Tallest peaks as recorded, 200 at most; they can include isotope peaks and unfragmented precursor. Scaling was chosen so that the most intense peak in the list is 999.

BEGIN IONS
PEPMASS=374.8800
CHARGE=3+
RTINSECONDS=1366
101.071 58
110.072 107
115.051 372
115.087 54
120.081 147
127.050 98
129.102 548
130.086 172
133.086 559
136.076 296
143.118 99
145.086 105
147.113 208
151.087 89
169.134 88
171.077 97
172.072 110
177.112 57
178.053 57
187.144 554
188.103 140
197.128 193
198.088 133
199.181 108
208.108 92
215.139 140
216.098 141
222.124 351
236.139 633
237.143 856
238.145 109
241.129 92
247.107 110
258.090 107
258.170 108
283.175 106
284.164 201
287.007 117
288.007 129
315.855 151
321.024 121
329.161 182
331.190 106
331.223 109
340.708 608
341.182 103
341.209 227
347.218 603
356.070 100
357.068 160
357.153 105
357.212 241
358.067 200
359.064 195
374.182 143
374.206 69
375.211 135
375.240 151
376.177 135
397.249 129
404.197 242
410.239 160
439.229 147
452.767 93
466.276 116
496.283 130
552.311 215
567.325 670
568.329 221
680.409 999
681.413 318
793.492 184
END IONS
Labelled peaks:
147.11,y1 +K
466.28,y3 +RY
567.33,y4 +T
284.16,y4 2+
680.41,y5 +I
340.71,y5 2+
793.49,y6 +I
397.25,y6 2+
115.05,b2 +GG
129.10,y1-H2O
130.09,y1-NH3
496.28,y8-NH3 2+
136.08,imm Y
341.21,y5 2+ iso1
568.33,y4 iso1
681.41,y5 iso1
Peptide call: GGNTIITRYK
Assignment confidence: 98%
Elemental formula: C49H83N15O15
Calculated monoisotopic mass: 1121.6193 Da
Precursor error: -1.0 ppm
Intensity explained: 35%
Cleavages seen: 6 of 9
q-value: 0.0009
From protein: VWFA domain-containing protein (BOX15_Mlig022224g1, A0A267GJ37)
Protein positions: 1275-1284
Protein's organism: Macrostomum lignano
Measured neutral mass: 1121.618 Da
Residues the ladder does not order: N3-T4, R8-Y9

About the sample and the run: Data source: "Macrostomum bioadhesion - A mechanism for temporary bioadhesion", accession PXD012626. Sample from Macrostomum lignano. Sample details: strain: DV1; material: adhesive footprints. Protease for the digest: trypsin. Instrument and fragmentation method: Q Exactive, HCD.